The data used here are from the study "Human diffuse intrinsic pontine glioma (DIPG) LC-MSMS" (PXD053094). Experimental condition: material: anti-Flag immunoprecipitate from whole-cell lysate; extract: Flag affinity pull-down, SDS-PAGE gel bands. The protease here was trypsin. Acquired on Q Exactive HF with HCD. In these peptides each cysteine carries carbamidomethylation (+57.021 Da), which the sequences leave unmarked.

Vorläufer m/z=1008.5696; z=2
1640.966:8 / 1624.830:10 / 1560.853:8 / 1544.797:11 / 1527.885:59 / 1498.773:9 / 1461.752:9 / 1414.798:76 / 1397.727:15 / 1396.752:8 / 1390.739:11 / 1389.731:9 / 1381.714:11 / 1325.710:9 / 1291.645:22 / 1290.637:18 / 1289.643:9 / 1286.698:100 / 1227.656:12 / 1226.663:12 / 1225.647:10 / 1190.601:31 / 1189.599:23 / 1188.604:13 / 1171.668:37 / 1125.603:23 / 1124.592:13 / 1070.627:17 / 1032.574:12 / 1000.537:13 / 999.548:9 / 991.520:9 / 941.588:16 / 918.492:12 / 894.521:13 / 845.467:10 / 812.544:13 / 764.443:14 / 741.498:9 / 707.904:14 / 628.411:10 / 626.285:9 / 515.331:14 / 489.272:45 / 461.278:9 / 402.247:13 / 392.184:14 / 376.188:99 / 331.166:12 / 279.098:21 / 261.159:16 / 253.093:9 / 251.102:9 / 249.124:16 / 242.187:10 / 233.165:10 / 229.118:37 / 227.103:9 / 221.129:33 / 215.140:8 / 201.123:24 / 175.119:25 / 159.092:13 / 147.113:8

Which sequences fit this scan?
DIFILKDTEEALLINLR, 0.99

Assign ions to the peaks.
y1 at 175.12; y3 at 402.25; y4 at 515.33; y5 at 628.41; y6 at 741.50; y7 at 812.54; y8 at 941.59; y9 at 1070.63; y10 at 1171.67; y11 at 1286.70; y12 at 1414.80; y12^2 at 707.90; y13 at 1527.89; y13^2 at 764.44; y14 at 1640.97; y15^2 at 894.52; b2 at 229.12; b3 at 376.19; b4 at 489.27; b7 at 845.47; a2 at 201.12; a4 at 461.28; IF-28 internal at 233.17; LK internal at 242.19; IF internal at 261.16

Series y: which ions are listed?
y1, y3, y4, y5, y6, y7, y8, y9, y10, y11, y12, y13, y14 and y15.

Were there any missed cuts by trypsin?
1 skipped, after K6.

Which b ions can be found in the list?
b2, b3, b4 and b7.